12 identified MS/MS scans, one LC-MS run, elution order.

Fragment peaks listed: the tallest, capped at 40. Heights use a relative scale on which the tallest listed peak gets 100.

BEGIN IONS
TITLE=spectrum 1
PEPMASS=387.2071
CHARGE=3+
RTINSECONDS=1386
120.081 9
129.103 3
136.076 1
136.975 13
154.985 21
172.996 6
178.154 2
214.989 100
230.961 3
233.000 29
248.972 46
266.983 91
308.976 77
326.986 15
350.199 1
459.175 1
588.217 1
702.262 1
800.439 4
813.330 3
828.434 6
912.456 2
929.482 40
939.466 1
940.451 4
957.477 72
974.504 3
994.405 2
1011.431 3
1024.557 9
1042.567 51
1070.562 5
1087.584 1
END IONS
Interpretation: REKEREEIA
Probability: 90%
Formula: C47H82N16O18; Precursor mass error: +0.1 ppm; Intensity explained: 29%; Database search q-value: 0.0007; From protein: Nuclear receptor coactivator 5 (NCOA5, Q9HCD5); Stretches of unproven order: R1-R5
Peak labels: b5++ 350.199, a6 800.439, b6 828.434, a7 929.482, b7-H2O 939.466, b7-NH3 940.451, b7 957.477, a8 1042.567, b8 1070.562

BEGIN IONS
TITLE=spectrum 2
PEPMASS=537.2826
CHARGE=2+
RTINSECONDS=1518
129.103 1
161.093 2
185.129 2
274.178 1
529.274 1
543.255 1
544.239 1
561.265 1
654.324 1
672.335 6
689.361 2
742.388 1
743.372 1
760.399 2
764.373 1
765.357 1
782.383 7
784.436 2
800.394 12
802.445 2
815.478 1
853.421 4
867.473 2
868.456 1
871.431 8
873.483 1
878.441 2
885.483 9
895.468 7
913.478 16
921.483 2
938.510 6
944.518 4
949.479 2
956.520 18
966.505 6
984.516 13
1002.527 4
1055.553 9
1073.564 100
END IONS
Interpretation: EEREKQLAA
Probability: 99%
Formula: C44H76N14O17; Precursor mass error: -0.6 ppm; Intensity explained: 77%; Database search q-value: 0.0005; From protein: Ensconsin (MAP7, Q14244); Stretches of unproven order: R3-E4
Peak labels: y2 161.093, y3 274.178, b4 544.239, b5-H2O 654.324, b5 672.335, b6-H2O 782.383, b6 800.394, y7 815.478, a7 885.483, b7-H2O 895.468, b7 913.478, y8 944.518, a8 956.520, b8-H2O 966.505, b8 984.516, p 1073.564

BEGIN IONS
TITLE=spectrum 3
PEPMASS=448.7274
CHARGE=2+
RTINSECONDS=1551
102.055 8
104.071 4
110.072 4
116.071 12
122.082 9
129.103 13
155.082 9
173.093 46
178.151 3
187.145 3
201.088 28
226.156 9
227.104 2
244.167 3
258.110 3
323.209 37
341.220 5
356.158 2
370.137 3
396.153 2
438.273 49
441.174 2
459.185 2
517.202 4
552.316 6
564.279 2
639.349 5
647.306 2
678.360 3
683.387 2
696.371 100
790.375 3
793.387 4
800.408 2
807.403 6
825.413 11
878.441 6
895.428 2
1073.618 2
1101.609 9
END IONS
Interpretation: AEGSNPPKP
Probability: 99%
Formula: C38H61N11O14; Precursor mass error: +0.3 ppm; Intensity explained: 79%; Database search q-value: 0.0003; From protein: Retinoblastoma-associated protein (RB1, P06400); Stretches of unproven order: none
Peak labels: imm. E 102.055, y1 116.071, a2 173.093, b2 201.088, y2-H2O 226.156, y2 244.167, b3 258.110, y3-H2O 323.209, y3 341.220, int. GSNP 356.158, y4 438.273, b5-H2O 441.174, b5 459.185, y5 552.316, y6 639.349, y7-H2O 678.360, y7 696.371, y8-H2O 807.403, y8 825.413

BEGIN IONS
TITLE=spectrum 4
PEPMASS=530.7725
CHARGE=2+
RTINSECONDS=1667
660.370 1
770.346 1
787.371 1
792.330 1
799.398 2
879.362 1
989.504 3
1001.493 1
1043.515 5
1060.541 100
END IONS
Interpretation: REDTERIAA
Probability: 90%
Formula: C42H73N15O17; Precursor mass error: -0.4 ppm; Intensity explained: 88%; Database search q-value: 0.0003; From protein: ATP-dependent DNA helicase Q4 (RECQL4, O94761); Stretches of unproven order: R1-D3, T4-R6, I7-A9
Peak labels: y6 660.370, b6-NH3 770.346, b6 787.371, p 1060.541

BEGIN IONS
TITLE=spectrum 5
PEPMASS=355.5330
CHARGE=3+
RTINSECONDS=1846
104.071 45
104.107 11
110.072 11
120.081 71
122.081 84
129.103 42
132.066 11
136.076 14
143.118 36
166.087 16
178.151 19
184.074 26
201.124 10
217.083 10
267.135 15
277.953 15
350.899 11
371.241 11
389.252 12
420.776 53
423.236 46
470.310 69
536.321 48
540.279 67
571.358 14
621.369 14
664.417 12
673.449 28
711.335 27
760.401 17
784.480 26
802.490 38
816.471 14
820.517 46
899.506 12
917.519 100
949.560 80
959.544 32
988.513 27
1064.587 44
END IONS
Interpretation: DERKLRTF
Probability: 99%
Formula: C46H77N15O14; Precursor mass error: -0.3 ppm; Intensity explained: 32%; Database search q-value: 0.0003; From protein: Small ribosomal subunit protein eS6 (RPS6, P62753); Stretches of unproven order: none
Peak labels: imm. F 120.081, y1 166.087, a2 217.083, y2 267.135, int. LRT 371.241, y3 423.236, y4 536.321, y5 664.417, y6 820.517, b7 899.506, y7 949.560, p 1064.587

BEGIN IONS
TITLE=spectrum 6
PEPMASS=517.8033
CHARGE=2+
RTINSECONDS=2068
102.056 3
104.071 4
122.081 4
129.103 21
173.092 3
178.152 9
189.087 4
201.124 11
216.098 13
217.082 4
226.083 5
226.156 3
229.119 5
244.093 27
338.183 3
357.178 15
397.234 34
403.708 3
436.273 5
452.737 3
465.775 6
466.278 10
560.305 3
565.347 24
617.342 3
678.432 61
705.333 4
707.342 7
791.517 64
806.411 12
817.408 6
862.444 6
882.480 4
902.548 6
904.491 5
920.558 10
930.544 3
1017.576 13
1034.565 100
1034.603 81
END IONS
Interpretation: NEIIVKRY
Probability: 99%
Formula: C47H79N13O13; Precursor mass error: +0.0 ppm; Intensity explained: 53%; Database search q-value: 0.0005; From protein: Ribosome quality control complex subunit NEMF (NEMF, O60524); Stretches of unproven order: R7-Y8
Peak labels: imm. E 102.056, a2 216.098, b2-H2O 226.083, b2 244.093, y2 338.183, b3 357.178, y3 466.278, y4 565.347, y5 678.432, y6 791.517, y7-H2O 902.548, y7 920.558, p 1034.603

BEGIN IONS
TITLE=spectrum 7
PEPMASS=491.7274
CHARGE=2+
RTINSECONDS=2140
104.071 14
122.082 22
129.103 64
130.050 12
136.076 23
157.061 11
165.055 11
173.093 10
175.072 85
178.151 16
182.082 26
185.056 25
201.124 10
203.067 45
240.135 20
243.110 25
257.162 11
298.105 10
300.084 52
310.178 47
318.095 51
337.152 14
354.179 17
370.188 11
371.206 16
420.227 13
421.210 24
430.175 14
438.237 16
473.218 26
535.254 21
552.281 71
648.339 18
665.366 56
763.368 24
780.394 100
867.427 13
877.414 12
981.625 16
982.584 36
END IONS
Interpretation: DSDLNQKY
Probability: 99%
Formula: C41H63N11O17; Precursor mass error: -0.1 ppm; Intensity explained: 69%; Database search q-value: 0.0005; From protein: Periplakin (PPL, O60437); Stretches of unproven order: none
Peak labels: imm. Y 136.076, a2 175.072, y1 182.082, b2-H2O 185.056, b2 203.067, int. NQ 243.110, int. QK 257.162, b3-H2O 300.084, y2 310.178, b3 318.095, int. NQK 371.206, y3-H2O 420.227, y3-NH3 421.210, y3 438.237, y4-NH3 535.254, y4 552.281, y5-NH3 648.339, y5 665.366, y6-NH3 763.368, y6 780.394, y7 867.427

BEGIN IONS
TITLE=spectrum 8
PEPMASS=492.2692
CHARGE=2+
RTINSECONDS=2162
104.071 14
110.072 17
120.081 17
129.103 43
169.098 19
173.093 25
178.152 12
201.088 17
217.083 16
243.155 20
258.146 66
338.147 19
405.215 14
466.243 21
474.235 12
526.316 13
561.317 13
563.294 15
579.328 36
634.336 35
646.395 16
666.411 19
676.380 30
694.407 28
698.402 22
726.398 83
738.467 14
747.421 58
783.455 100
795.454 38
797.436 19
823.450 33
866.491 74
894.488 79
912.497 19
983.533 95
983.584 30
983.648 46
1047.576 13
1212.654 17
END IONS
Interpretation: AEHKIFPAA
Probability: 99%
Formula: C46H70N12O12; Precursor mass error: +0.2 ppm; Intensity explained: 65%; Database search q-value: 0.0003; From protein: Trifunctional purine biosynthetic protein adenosine-3 (GART, P22102); Stretches of unproven order: none
Peak labels: imm. H 110.072, imm. F 120.081, int. PA 169.098, a2 173.093, b2 201.088, y3 258.146, b3 338.147, y4 405.215, b4 466.243, int. HKIF 526.316, b5-H2O 561.317, b5 579.328, y6 646.395, a6 698.402, b6 726.398, y7 783.455, a7 795.454, b7 823.450, a8 866.491, b8 894.488, y8 912.497, p 983.533

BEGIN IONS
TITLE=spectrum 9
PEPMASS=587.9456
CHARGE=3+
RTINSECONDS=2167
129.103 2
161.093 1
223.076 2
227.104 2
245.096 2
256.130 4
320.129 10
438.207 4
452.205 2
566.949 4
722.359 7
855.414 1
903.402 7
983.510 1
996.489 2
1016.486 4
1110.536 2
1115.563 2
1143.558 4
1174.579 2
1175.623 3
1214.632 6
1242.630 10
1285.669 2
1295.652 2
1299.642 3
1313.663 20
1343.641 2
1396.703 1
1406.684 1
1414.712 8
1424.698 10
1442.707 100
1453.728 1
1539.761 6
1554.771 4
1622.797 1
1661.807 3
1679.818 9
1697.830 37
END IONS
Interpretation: [Acetyl]-TTSQKHRDFVAEPM[Oxidation]G
Probability: 90%
Formula: C74H116N22O26S; Precursor mass error: -0.1 ppm; Intensity explained: 68%; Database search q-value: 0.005; From protein: Barrier-to-autointegration factor (BANF1, O75531); Stretches of unproven order: T1-D8, M14-G15
Peak labels: y2 223.076, b2-H2O 227.104, int. PM[Oxidation] 245.096, y3-CH4SO 256.130, y3 320.129, b8 996.489, y10-CH4SO 1110.536, a9 1115.563, b9 1143.558, a10 1214.632, b10 1242.630, a11 1285.669, b11-H2O 1295.652, b11 1313.663, a12 1414.712, b12-H2O 1424.698, b12 1442.707, y13-CH4SO 1453.728, b13 1539.761, y14-CH4SO 1554.771, b14-CH4SO 1622.797

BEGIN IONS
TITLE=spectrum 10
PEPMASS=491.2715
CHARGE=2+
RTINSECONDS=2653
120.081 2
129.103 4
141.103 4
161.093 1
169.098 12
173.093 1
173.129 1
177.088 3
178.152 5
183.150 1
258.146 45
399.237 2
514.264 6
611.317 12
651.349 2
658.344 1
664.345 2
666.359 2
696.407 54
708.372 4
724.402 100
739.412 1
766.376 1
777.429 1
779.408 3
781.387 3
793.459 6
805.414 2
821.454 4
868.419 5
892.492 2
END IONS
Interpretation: LERDPIPAA
Probability: 99%
Formula: C43H72N12O14; Precursor mass error: -0.7 ppm; Intensity explained: 85%; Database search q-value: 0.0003; From protein: Integrator complex assembly factor BRAT1 (BRAT1, Q6PJG6); Stretches of unproven order: L1-E2
Peak labels: int. PA-CO 141.103, y2 161.093, int. PA 169.098, y3 258.146, b3 399.237, b4 514.264, b5 611.317, a6 696.407, b6 724.402, y7 739.412, a7 793.459, b7 821.454, b8 892.492

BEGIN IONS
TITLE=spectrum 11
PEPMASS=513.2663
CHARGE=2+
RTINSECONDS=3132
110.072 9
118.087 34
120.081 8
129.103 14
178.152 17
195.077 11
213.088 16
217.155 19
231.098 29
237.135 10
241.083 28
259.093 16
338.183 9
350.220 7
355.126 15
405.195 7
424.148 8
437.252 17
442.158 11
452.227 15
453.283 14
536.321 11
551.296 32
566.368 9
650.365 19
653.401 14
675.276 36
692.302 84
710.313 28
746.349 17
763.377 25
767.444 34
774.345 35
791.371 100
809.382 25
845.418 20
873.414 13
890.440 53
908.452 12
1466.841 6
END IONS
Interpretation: EENSLHVVV
Probability: 99%
Formula: C44H72N12O16; Precursor mass error: -0.9 ppm; Intensity explained: 67%; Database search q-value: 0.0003; From protein: E3 ubiquitin-protein ligase UBR3 (UBR3, Q6ZT12); Stretches of unproven order: none
Peak labels: imm. H 110.072, y1 118.087, y2 217.155, a2 231.098, int. HV 237.135, b2-H2O 241.083, b2 259.093, int. SLH 338.183, int. LHV 350.220, b3-H2O 355.126, b7++ 405.195, int. SLHV 437.252, b4-H2O 442.158, int. NSLH 452.227, y4 453.283, y5 566.368, y6 653.401, b6-H2O 692.302, b6 710.313, y7 767.444, b7-H2O 791.371, b7 809.382, b8-H2O 890.440, b8 908.452

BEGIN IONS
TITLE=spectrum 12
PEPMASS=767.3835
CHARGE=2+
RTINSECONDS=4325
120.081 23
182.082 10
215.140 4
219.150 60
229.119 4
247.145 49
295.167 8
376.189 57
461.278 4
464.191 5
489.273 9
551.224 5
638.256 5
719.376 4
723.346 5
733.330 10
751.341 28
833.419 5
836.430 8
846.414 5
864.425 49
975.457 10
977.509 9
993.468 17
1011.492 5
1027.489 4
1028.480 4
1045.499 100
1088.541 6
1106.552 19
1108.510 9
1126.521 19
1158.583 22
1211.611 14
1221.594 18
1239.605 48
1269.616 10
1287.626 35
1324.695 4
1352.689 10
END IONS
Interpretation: FVELPDNHSSLIY
Probability: 99%
Formula: C71H104N16O22; Precursor mass error: +0.9 ppm; Intensity explained: 76%; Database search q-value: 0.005; From protein: Trafficking protein particle complex subunit 3 (TRAPPC3, O43617); Stretches of unproven order: F1-V2, P5-D6, H8-S10
Peak labels: imm. F 120.081, y1 182.082, a2 219.150, int. VE 229.119, b2 247.145, y2 295.167, b3 376.189, a4 461.278, int. PDNH 464.191, b4 489.273, int. PDNHS 551.224, int. PDNHSS 638.256, y6 719.376, y7 833.419, y9-H2O 1027.489, y9-NH3 1028.480, y9 1045.499, b10-H2O 1108.510, b10 1126.521, y10 1158.583, a11 1211.611, b11-H2O 1221.594, b11 1239.605, y11-H2O 1269.616, y11 1287.626, a12 1324.695, b12 1352.689

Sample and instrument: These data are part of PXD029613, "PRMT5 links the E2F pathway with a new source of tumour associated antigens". The biological source of the sample is Homo sapiens. Recorded for this sample: strain: HCT116; material: colon cancer cells. The experiment did not involve protease digestion of the sample. Spectra were acquired on Orbitrap Fusion Lumos.